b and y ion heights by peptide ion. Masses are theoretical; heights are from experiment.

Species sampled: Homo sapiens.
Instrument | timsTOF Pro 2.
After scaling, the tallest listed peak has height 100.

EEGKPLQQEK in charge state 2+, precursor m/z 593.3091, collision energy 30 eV
259.0925	12	b2+
276.1554	10	y2+
404.2140	4	y3+
444.2089	27	b4+
532.2726	13	y4+
541.2617	16	b5+
645.3566	4	y5+
654.3457	12	b6+
742.4094	100	y6+
782.4043	12	b7+
870.5043	2	y7+
910.4629	12	b8+
927.5258	6	y8+
1039.5055	6	b9+

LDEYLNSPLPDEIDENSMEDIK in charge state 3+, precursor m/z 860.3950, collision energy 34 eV
260.1969	23	y2+
358.1609	22	b3+
375.2238	2	y3+
504.2664	33	y4+
521.2242	18	b4+
540.7293	25	y9++
597.2714	16	y10++
634.3083	16	b5+
635.3069	26	y5+
722.3389	12	y6+
748.3512	18	b6+
767.8325	100	y13++
835.3832	51	b7+
836.3818	25	y7+
872.9009	23	y15++
916.4169	24	y16++
932.4360	11	b8+
965.4244	13	y8+
973.4384	16	y17++
1029.9805	11	y18++
1045.5200	41	b9+
1080.4514	22	y9+
1111.5121	9	y19++
1193.5354	6	y10+
1233.5469	11	y21++
1257.5997	6	b11+
1322.5780	3	y11+
1386.6423	22	b12+
1437.6050	8	y12+
1534.6577	3	y13+

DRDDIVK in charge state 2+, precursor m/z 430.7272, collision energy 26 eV
246.1812	23	y2+
272.1353	13	b2+
359.2653	14	y3+
387.1623	22	b3+
502.1892	100	b4+
589.3192	10	y5+
615.2733	96	b5+
714.3417	84	b6+

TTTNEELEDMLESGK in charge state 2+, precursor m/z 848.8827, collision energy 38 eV
203.1026	52	b2+
291.1663	88	y3+
304.1503	19	b3+
418.1932	68	b4+
420.2089	100	y4+
533.2930	96	y5+
547.2358	59	b5+
664.3334	68	y6+
676.2784	75	b6+
779.3604	92	y7+
789.3625	30	b7+
908.4030	81	y8+
918.4051	37	b8+
1021.4871	83	y9+
1033.4320	41	b9+
1150.5297	74	y10+
1164.4725	31	b10+
1277.5565	6	b11+
1279.5723	53	y11+
1393.6151	30	y12+
1406.5991	43	b12+
1493.6312	7	b13+
1494.6628	7	y13+

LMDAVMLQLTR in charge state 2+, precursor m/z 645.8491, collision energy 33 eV
360.1588	34	b3+
389.2507	32	y3+
431.1959	100	b4+
517.3093	23	y4+
530.2643	24	b5+
630.3933	32	y5+
761.4338	46	y6+
774.3889	11	b7+
860.5023	34	y7+
902.4474	10	b8+
931.5394	19	y8+
1046.5663	38	y9+
1116.5792	14	b10+

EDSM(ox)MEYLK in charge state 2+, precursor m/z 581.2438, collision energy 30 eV
423.2602	100	y3+
479.1442	44	b4+
552.3028	93	y4+
683.3433	32	y5+
830.3787	20	y6+
917.4107	65	y7+
1032.4376	79	y8+

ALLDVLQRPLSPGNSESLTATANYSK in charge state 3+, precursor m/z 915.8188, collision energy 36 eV
397.2082	29	y3+
413.2395	72	b4+
511.2511	16	y4+
512.3079	72	b5+
582.2882	24	y5+
603.8639	57	b11++
625.3920	46	b6+
683.3359	52	y6+
753.4505	26	b7+
754.3730	52	y7+
770.3679	100	y15++
845.9598	66	b16++
855.4207	24	y8+
909.5516	89	b8+
918.9523	54	y18++
946.0178	39	b18++
968.5048	38	y9+
996.5416	31	b19++
1055.5367	28	y10+
1061.0322	50	y20++
1082.5841	31	b21++
1117.5742	38	y21++
1118.1027	38	b22++
1119.6885	7	b10+
1167.1084	31	y22++
1175.1240	40	b23++
1184.5793	54	y11+
1206.7205	15	b11+
1281.1639	18	y24++
1626.7606	19	y16+